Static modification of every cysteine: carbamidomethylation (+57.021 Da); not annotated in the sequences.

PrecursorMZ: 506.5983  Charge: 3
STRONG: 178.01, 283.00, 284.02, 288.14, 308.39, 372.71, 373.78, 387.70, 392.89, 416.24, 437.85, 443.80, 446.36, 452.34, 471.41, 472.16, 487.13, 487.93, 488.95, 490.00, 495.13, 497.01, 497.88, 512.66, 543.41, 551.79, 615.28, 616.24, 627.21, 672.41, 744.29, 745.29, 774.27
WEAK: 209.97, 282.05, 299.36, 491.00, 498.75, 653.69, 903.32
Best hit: RLNENFEQAQLR
Chance of being right: 99%
Other contenders: nothing close
Formula: C64H104N22O21
Share of listed intensity explained: 53%
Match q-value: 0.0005
Observed mass: 1516.773 Da
Residues whose order the peaks leave open: R1-N5, L11-R12
Marked peaks: 288.14 [y2], 416.24 [y3], 487.13 [y4], 615.28 [y5], 744.29 [y6], 372.71 [y6++], 446.36 [y7++], 627.21 [b5], 774.27 [b6], 387.70 [b6++], 903.32 [b7], 452.34 [b7++], 551.79 [b9++], 495.13 [b4-H2O], 672.41 [b11++ or y11-H2O++], 616.24 [y5 isotope], 745.29 [y6 isotope]

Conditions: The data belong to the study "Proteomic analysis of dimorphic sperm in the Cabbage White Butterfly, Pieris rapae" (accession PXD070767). Organism: Pieris rapae rapae. The study characterizes the sperm proteome of the Cabbage White butterfly, comparing fertilizing eupyrene sperm with anucleate apyrene sperm. Sperm morphs were separated by panning from wild-caught adult males, pooled three males per biological replicate (six per morph), and analyzed label-free with technical replicates. Sample conditions: health: wild-caught adult male. Digested with trypsin. Instrument = Orbitrap Fusion Lumos; fragmentation = CID. Fragments were measured at unit resolution, so match them within 0.5 m/z.